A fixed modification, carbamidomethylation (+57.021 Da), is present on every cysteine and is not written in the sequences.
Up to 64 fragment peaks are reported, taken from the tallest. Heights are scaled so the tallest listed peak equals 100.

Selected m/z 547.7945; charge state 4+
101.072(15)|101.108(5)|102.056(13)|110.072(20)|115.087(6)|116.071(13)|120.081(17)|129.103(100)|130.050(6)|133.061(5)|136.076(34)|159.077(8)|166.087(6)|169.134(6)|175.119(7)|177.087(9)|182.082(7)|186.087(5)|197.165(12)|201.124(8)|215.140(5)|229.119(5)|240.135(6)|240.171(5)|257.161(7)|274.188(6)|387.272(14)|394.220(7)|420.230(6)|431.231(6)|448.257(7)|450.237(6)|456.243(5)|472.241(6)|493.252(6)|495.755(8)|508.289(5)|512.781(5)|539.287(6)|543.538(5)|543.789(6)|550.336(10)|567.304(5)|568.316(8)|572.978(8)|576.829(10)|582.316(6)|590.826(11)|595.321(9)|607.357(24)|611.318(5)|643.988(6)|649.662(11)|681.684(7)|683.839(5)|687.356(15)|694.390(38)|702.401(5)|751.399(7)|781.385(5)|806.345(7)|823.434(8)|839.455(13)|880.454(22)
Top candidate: KLDDSKLRSHQGESGYIRV (confident, 99%)
Mods: none; Calculated monoisotopic mass: 2187.1396 Da; Bond coverage: 12 of 18; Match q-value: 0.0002
Peak identities:
101.072(15) = imm Q|101.108(5) = a1|102.056(13) = imm E|110.072(20) = imm H|115.087(6) = unassigned|116.071(13) = unassigned|120.081(17) = unassigned|129.103(100) = unassigned|130.050(6) = unassigned|133.061(5) = unassigned|136.076(34) = imm Y|159.077(8) = unassigned|166.087(6) = unassigned|169.134(6) = unassigned|175.119(7) = unassigned|177.087(9) = unassigned|182.082(7) = unassigned|186.087(5) = int. QG|197.165(12) = unassigned|201.124(8) = int. LD-CO|215.140(5) = unassigned|229.119(5) = int. LD|240.135(6) = unassigned|240.171(5) = unassigned|257.161(7) = y2-NH3|274.188(6) = y2|387.272(14) = y3|394.220(7) = b10+++|420.230(6) = unassigned|431.231(6) = unassigned|448.257(7) = unassigned|450.237(6) = unassigned|456.243(5) = unassigned|472.241(6) = b4|493.252(6) = unassigned|495.755(8) = y9-H2O++|508.289(5) = unassigned|512.781(5) = unassigned|539.287(6) = unassigned|543.538(5) = parent-NH3++++|543.789(6) = parent-NH3++++ 13C|550.336(10) = y4|567.304(5) = unassigned|568.316(8) = unassigned|572.978(8) = y15+++|576.829(10) = unassigned|582.316(6) = b10-NH3++|590.826(11) = b10++|595.321(9) = unassigned|607.357(24) = y5|611.318(5) = y16+++|643.988(6) = unassigned|649.662(11) = y17+++|681.684(7) = unassigned|683.839(5) = unassigned|687.356(15) = unassigned|694.390(38) = y6|702.401(5) = unassigned|751.399(7) = y13++|781.385(5) = unassigned|806.345(7) = unassigned|823.434(8) = y7|839.455(13) = unassigned|880.454(22) = y8

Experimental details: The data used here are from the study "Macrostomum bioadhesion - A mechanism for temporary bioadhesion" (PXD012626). Sample source (organism): Macrostomum lignano. Experimental condition: strain: DV1; material: tail tissue; extract: deglycosylated. Cleaved with Lys-N. Data were collected with HCD fragmentation on Q Exactive.